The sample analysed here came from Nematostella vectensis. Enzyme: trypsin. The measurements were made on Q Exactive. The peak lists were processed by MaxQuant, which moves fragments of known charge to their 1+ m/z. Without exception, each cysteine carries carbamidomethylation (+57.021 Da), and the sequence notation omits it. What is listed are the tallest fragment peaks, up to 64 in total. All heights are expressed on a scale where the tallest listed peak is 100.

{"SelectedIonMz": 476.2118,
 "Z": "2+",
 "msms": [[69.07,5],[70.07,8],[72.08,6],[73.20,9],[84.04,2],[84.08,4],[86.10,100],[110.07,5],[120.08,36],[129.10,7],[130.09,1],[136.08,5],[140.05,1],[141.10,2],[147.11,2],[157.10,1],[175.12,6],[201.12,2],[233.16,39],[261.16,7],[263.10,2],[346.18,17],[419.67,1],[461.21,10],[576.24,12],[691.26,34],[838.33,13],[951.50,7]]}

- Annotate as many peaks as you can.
  86.10 Imm-L/I | 120.08 Imm-F | 175.12 y1 | 233.16 a2 | 261.16 b2 | 263.10 internal FD | 346.18 y3 | 419.67 y7++ | 461.21 y4 | 576.24 y5 | 691.26 y6 | 838.33 y7

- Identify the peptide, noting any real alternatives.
  - IFDDDGNR (confidence 0.99)

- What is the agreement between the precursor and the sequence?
  Calc. m/z 476.2120, error -0.3 ppm.

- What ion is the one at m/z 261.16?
  Ion b2 is the peak at m/z 261.16: the first 2 residues (IF), charge 1+.

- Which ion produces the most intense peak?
  Peak at m/z 86.10, assigned Imm-L/I: the immonium ion of leucine or isoleucine.